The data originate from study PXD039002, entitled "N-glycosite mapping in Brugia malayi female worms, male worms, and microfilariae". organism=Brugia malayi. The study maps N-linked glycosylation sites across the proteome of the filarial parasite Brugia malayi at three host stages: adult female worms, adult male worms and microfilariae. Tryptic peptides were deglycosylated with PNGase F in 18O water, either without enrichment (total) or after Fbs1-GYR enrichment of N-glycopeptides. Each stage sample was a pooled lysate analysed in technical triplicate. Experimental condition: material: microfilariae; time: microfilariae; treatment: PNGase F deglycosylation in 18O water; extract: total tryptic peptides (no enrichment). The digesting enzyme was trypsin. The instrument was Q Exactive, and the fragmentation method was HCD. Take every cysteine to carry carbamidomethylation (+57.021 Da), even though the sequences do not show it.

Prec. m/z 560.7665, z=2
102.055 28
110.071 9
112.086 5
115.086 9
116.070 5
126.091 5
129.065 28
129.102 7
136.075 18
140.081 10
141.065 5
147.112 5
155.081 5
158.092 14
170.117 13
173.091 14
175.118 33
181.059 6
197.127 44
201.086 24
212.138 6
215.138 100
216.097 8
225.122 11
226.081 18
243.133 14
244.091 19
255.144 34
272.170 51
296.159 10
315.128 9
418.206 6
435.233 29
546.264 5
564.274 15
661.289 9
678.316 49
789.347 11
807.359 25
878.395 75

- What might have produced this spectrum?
  EIAENEYPR
ID confidence: firm

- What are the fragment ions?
  102.055 = a1 | 112.086 = imm(R-NH3) | 136.075 = imm(Y) | 158.092 = y1-NH3 | 173.091 = internal AE-CO | 175.118 = y1 | 201.086 = internal AE | 215.138 = a2 | 216.097 = internal EN-CO | 225.122 = b2-H2O | 226.081 = internal EN-H2O | 243.133 = b2 | 244.091 = internal EN | 255.144 = y2-NH3 | 272.170 = y2 | 296.159 = b3-H2O | 315.128 = internal AEN | 418.206 = y3-NH3 | 435.233 = y3 | 546.264 = y4-H2O | 564.274 = y4 | 661.289 = y5-NH3 | 678.316 = y5 | 789.347 = y6-H2O | 807.359 = y6 | 878.395 = y7